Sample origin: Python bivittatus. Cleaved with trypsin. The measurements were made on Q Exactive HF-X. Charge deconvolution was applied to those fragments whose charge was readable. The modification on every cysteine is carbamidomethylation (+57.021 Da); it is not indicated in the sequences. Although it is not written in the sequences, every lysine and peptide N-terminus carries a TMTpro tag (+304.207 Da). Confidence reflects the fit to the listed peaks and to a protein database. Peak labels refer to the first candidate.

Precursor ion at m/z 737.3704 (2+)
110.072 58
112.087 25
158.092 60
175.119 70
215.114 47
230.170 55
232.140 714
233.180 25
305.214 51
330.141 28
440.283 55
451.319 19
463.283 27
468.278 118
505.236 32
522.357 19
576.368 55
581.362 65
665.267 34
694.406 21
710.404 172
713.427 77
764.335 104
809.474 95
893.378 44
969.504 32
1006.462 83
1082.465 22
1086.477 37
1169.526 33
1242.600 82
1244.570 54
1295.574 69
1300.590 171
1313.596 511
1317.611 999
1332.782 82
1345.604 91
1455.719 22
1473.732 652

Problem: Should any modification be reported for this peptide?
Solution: No, none.

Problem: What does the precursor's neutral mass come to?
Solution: The expression (m/z − 1.00728) × 2 evaluates to 1472.726 Da.

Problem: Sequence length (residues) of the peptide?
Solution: 10 residues in total.

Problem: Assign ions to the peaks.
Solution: [(175.119, "y1"), (232.140, "y2"), (505.236, "y5"), (665.267, "y6"), (764.335, "y7"), (893.378, "y8"), (1006.462, "y9"), (468.278, "b1"), (581.362, "b2"), (710.404, "b3"), (809.474, "b4"), (969.504, "b5"), (1242.600, "b8"), (158.092, "y1-17"), (215.114, "y2-17"), (330.141, "y3-17"), (440.283, "a1"), (1473.732, "prec"), (112.087, "imm(R-17)"), (305.214, "intact tag")]

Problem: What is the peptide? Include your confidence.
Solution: YLEVCSADGR [almost certain]